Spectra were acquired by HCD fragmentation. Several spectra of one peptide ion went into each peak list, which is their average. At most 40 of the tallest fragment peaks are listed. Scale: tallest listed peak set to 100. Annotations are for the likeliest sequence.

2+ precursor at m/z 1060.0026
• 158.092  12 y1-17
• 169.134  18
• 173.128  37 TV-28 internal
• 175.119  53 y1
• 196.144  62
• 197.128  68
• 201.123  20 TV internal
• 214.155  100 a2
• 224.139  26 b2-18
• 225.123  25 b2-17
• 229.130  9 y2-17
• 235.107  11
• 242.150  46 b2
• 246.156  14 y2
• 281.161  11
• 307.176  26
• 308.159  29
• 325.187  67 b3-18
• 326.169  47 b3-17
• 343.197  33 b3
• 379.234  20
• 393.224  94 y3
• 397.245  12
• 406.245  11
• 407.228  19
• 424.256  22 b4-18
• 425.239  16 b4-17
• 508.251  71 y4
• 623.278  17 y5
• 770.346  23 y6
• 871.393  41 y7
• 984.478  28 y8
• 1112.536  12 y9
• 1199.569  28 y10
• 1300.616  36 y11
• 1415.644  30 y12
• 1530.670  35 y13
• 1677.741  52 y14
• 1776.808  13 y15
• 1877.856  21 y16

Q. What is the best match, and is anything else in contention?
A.
1. QITVFDDTSQLTFDDFAR (prob. 0.99)

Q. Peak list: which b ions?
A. b2 and b3.

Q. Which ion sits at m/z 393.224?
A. The peak at m/z 393.224 belongs to y3, i.e. the last 3 residues (FAR), charge 1+.